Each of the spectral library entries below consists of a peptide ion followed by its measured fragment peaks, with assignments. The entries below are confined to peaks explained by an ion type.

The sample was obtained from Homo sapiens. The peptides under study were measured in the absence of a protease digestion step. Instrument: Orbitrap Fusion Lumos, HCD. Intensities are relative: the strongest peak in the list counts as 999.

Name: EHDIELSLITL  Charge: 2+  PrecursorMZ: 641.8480
    132.102 = 176 y(1)
    215.139 = 280 y(2)-H2O
    233.150 = 999 y(2)
    267.109 = 140 b(2)
    328.223 = 361 y(3)-H2O
    382.136 = 107 b(3)
    477.210 = 117 b(4)-H2O
    495.221 = 111 b(4)
    624.264 = 227 b(5)
    719.335 = 110 b(6)-H2O
    737.346 = 293 b(6)
    806.368 = 741 b(7)-H2O
    824.378 = 471 b(7)
    909.469 = 145 a(8)
    919.453 = 786 b(8)-H2O
    937.461 = 671 b(8)
    1050.546 = 289 b(9)
Probability correct: 99%